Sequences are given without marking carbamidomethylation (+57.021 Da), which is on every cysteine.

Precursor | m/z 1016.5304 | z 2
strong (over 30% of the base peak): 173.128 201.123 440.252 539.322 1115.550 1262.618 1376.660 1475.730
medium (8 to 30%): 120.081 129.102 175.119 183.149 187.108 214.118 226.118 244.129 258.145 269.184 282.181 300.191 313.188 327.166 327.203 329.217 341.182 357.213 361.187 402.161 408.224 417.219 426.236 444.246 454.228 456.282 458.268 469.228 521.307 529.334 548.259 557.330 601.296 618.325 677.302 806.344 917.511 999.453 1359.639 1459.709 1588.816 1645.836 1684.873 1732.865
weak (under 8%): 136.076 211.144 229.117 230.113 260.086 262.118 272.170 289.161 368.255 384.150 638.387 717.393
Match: TVVSGLVNFVPIEEMQNR
P(correct): 99%
Alternatives: none in contention
Theoretical neutral mass: 2031.0459 Da | Mass error: +0.2 ppm | Intensity explained: 76% | Bond coverage: 14 of 17 | Measured neutral mass: 2031.046 Da
Explained peaks:
120.081	immonium F
173.128	a2
175.119	y1
183.149	internal PI-CO
187.108	internal VS
201.123	b2
211.144	internal PI
214.118	internal VN
226.118	internal VSG-H2O
244.129	internal VSG
258.145	internal SGL
262.118	internal NF
282.181	b3-H2O
289.161	y2
300.191	b3
327.203	internal LVN
357.213	internal VSGL
361.187	internal VNF
417.219	y3
426.236	b5-H2O
444.246	b5
469.228	internal PIEE
529.334	a6
539.322	b6-H2O
548.259	y4
557.330	b6
638.387	b7-H2O
677.302	y5
806.344	y6
917.511	b9
999.453	y8-NH3
1115.550	y9
1262.618	y10
1359.639	y11-NH3
1376.660	y11
1475.730	y12
1588.816	y13
1645.836	y14
1732.865	y15

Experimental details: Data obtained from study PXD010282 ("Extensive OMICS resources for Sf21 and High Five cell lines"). The study's record names Spodoptera frugiperda and Trichoplusia ni. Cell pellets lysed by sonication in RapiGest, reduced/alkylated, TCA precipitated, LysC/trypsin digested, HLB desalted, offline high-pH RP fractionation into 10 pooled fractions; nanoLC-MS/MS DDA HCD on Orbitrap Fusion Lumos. The sample was digested using trypsin. The peak lists were processed by MaxQuant, which moves fragments of known charge to their 1+ m/z.